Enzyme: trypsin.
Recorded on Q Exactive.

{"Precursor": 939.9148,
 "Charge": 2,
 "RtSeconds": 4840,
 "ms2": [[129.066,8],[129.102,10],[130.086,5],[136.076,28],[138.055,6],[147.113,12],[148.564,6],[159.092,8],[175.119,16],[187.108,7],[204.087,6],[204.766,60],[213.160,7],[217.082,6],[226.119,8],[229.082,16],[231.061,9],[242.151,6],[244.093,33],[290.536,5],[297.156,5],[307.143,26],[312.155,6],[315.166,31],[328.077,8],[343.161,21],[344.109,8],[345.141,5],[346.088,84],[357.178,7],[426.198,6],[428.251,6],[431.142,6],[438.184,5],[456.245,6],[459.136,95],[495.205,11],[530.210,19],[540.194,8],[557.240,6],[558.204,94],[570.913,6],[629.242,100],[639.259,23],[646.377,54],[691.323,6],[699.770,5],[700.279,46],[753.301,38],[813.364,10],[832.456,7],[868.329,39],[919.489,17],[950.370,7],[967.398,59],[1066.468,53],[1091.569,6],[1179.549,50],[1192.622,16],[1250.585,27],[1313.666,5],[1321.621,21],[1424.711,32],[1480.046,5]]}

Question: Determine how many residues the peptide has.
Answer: It has 18 residues.

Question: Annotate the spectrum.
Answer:
147.113	y1 +K
307.143	y2 +C[+57.0215]
438.184	y3 +M
495.205	y4 +G
639.259	y6 +GS
753.301	y7 +N
868.329	y8 +D
967.398	y9 +V
1066.468	y10 +V
1179.549	y11 +L
1250.585	y12 +A
1321.621	y13 +A
229.082	b2 +[+42.0106]-AD
344.109	b3 +D
459.136	b4 +D
558.204	b5 +V
629.242	b6 +A
700.279	b7 +A
813.364	b8 +L
129.102	y1-H2O
130.086	y1-NH3
950.370	y9-NH3
540.194	b5-H2O
431.142	a4
530.210	a5
213.160	internal LV
231.061	internal DD
242.151	internal VAA
346.088	internal DDD
357.178	internal DVAA

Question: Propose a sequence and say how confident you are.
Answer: [+42.0106]-ADDDVAALVVDNGSGMC[+57.0215]K (almost certain, 99%)